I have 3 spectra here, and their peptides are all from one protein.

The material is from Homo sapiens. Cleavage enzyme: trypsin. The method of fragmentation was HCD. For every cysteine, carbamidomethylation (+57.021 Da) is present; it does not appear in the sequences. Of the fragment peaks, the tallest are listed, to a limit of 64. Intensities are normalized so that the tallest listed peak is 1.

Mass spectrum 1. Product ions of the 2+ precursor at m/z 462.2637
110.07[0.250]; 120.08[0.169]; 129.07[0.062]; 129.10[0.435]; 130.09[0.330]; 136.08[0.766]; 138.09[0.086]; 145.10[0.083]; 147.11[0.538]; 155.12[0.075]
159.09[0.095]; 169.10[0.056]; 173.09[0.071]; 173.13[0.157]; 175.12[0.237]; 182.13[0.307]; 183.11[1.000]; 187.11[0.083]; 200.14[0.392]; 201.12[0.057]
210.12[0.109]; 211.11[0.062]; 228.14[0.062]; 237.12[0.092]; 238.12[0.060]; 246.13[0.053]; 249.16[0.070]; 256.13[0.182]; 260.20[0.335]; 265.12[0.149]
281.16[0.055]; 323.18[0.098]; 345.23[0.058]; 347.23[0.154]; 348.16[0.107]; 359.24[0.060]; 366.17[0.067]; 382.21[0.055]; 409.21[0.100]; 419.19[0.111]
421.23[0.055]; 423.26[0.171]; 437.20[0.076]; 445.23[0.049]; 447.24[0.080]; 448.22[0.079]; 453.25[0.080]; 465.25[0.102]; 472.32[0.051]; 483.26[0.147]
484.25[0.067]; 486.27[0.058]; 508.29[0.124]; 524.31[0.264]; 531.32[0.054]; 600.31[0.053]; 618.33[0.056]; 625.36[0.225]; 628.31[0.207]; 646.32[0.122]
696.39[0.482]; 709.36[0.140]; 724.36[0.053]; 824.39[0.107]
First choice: QVATTYIK
Confidence: very strong
Assignments: 136.08 imm(Y) | 147.11 y(1) | 696.39 y(6) | 129.10 y(1)-H2O | 200.14 a(2) | 260.20 y(2) | 130.09 y(1)-NH3 | 524.31 y(4) | 625.36 y(5) | 423.26 y(3) | 265.12 TY internal | 483.26 b(5)-H2O | 646.32 b(6)-H2O | 210.12 b(2)-H2O | 348.16 TTY-H2O internal | 237.12 TY-CO internal | 145.10 AT-CO internal | 453.25 prec-H2O^2 | 437.20 ATTY internal | 173.09 AT internal | 366.17 TTY internal | 228.14 b(2) | 211.11 b(2)-NH3 | 382.21 b(4)-H2O | 281.16 b(3)-H2O

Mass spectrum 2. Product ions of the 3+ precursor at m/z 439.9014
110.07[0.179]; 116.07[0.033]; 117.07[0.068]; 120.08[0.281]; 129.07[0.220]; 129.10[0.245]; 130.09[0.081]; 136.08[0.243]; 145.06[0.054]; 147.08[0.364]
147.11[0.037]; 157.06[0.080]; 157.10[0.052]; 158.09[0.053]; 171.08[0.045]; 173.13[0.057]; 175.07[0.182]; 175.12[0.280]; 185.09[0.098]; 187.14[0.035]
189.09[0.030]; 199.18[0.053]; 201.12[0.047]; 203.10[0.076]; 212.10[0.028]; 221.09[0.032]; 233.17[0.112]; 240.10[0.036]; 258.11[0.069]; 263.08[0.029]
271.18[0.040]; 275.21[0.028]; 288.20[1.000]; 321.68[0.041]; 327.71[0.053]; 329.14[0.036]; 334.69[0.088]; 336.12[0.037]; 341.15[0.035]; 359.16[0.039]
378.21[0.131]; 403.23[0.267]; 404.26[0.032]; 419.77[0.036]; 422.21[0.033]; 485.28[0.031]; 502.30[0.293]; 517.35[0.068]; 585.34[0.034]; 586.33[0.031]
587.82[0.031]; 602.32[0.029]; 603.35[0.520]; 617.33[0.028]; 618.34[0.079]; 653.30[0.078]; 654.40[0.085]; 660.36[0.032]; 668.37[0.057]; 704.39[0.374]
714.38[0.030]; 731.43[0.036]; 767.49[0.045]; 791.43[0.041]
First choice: GSGDYALHITKR
Confidence: very strong
Assignments: 175.12 y(1) | 136.08 imm(Y) | 110.07 imm(H) | 654.40 y(5) | 117.07 a(2) | 517.35 y(4) | 145.06 b(2) | 158.09 y(1)-NH3 | 327.71 y(5)^2 | 767.49 y(6) | 419.77 y(7)^2 | 404.26 y(3)

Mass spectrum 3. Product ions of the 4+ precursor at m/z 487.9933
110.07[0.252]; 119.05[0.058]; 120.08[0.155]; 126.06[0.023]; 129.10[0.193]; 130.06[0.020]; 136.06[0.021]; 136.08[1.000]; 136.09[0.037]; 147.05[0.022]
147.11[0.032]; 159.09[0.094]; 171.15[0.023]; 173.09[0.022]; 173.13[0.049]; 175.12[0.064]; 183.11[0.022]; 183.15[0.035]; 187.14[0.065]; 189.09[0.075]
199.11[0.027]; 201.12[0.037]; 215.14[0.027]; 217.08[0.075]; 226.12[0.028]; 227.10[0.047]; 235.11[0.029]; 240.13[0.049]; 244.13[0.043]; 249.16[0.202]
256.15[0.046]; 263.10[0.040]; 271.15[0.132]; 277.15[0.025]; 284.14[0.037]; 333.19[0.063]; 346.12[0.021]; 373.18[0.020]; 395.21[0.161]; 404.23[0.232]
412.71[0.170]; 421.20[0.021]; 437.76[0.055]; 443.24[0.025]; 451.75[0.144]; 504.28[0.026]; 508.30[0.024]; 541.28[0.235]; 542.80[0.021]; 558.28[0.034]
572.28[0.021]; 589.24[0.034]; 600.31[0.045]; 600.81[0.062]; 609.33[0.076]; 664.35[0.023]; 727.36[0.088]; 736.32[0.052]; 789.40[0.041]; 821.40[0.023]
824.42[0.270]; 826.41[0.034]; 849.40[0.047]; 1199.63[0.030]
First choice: YLSEEKDFLPWHAASR
Confidence: very strong
Assignments: 136.08 imm(Y) | 824.42 y(7) | 110.07 imm(H) | 541.28 y(5) | 404.23 y(4) | 249.16 a(2) | 412.71 y(7)^2 | 120.08 imm(F) | 271.15 y(5)^2 | 159.09 imm(W) | 727.36 y(6) | 189.09 SE-CO internal | 217.08 SE internal | 175.12 y(1) | 333.19 y(3) | 600.81 y(10)^2 M+1 | 173.13 LS-CO internal | 256.15 PW-CO internal | 600.31 y(10)^2 | 244.13 KD internal | 263.10 DF internal | 201.12 LS internal | 284.14 PW internal | 558.28 y(14)^3 | 235.11 DF-CO internal | 504.28 KDFL internal | 443.24 y(11)^3 | 277.15 b(2) | 664.35 y(11)^2 | 183.11 LS-H2O internal | 346.12 SEE internal

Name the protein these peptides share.
Thyrotropin-releasing hormone-degrading ectoenzyme (TRHDE, Q9UKU6).

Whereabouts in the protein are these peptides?
GSGDYALHITKR (409-420), YLSEEKDFLPWHAASR (789-804), QVATTYIK (829-836).

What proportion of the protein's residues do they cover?
36 of 1069 residues covered (3%).